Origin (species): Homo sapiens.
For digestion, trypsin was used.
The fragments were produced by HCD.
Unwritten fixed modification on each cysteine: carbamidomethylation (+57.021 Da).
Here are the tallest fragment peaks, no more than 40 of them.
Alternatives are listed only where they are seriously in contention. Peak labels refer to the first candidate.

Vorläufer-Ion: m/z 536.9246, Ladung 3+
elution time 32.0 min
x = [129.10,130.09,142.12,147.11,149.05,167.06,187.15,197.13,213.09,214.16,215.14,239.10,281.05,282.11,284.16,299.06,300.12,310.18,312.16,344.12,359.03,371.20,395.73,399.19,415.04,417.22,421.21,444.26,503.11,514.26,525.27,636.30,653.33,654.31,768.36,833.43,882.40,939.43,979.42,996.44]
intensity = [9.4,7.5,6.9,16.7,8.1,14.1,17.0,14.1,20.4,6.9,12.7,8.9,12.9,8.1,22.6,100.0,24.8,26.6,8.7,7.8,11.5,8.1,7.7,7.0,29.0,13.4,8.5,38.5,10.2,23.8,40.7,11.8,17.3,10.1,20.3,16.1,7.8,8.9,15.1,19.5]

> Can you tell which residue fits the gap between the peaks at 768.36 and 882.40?
The residue matching the gap of 114.04 is asparagine (N), residue mass 114.04.

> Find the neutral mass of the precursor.
1607.752 Da, from (m/z − 1.00728) × 3.

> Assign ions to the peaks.
y1 at 147.11, y2 at 310.18, y4 at 525.27, y5 at 653.33, y6 at 768.36, y7 at 882.40, y8 at 939.43, y9 at 996.44, b2 at 215.14, b5 at 514.26, y1-H2O at 129.10, y1-NH3 at 130.09, y3-NH3 at 421.21, y5-NH3 at 636.30, y9-NH3 at 979.42, b2-H2O at 197.13, b3-H2O at 284.16, a2 at 187.15, int(PD) at 213.09, int(SPD-H2O) at 282.11, int(SPD) at 300.12, int(PDV) at 312.16, int(GGND) at 344.12, int(SPDV) at 399.19

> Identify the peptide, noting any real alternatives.
LTSPDVGGNDQSQYK
Chance of being right: 0.99
Other candidates: none